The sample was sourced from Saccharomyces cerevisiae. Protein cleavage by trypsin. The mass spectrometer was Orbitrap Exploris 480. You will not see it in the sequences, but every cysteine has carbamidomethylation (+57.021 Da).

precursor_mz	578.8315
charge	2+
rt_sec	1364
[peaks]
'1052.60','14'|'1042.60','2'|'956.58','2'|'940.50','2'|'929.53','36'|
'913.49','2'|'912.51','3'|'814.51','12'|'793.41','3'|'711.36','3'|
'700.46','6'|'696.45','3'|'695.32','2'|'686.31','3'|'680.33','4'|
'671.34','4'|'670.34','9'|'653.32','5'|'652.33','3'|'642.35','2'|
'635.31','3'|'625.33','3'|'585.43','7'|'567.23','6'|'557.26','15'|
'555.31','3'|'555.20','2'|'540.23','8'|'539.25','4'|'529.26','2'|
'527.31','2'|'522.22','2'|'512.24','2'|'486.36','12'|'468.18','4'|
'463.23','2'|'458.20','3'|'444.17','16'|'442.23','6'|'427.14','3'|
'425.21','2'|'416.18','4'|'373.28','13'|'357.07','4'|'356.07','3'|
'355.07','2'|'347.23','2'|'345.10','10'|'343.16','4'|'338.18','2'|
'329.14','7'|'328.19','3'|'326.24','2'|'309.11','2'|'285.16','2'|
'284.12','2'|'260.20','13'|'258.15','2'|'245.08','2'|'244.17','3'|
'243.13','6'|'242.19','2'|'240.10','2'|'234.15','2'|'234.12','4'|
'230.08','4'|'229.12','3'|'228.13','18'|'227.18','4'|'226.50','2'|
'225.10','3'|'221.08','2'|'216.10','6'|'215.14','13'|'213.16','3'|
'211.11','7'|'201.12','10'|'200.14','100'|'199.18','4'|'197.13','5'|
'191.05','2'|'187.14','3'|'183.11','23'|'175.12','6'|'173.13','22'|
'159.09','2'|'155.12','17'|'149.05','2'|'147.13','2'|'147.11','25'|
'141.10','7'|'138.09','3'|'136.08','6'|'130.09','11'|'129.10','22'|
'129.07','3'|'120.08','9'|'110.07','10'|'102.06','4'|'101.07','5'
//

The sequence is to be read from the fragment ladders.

For the precursor at m/z 578.8315 in charge state 2+, the neutral mass is 1155.648 Da.

y-ion series, C-terminus onward, starting at 19.018 (water plus a proton):
y1 147.11: +128.09 = K
y2 260.20: +113.09 = L/I
y3 373.28: +113.08 = L/I
y4 486.36: +113.08 = L/I
y5 585.43: +99.07 = V
y6 700.46: +115.03 = D
y7 814.51: +114.05 = N
y8 929.53: +115.02 = D
Intact peptide (MH+) less the final y ion: 227.13 = a mass that would fit A + R, or L/I + N, or Q + V

b ladder (N-terminus first), start = proton (1.007):
b2 228.13: +227.12 = a mass that would fit A + R, or L/I + N, or Q + V
b3 343.16: +115.03 = D

So far the sequence reads [gap 227.12]DNDVLLLK, with masses in place of the unread parts. Read L as L or I.

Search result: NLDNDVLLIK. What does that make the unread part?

The gap of 227.12 is NL, calculated 227.127.
Peptide mass: 1155.650 Da (calculated).

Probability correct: 99%
Peak annotations: 129.10 [y1-H2O]; 130.09 [y1-NH3]; 147.11 [y1]; 200.14 [a2]; 211.11 [b2-NH3]; 228.13 [b2]; 242.19 [y2-H2O]; 260.20 [y2]; 326.24 [internal-VLL]; 328.19 [internal-DVL]; 329.14 [internal-NDV]; 343.16 [b3]; 345.10 [internal-DND]; 373.28 [y3]; 442.23 [internal-NDVL]; 444.17 [internal-DNDV]; 486.36 [y4]; 555.20 [b5-NH3]; 585.43 [y5]; 700.46 [y6]; 814.51 [y7]; 929.53 [y8]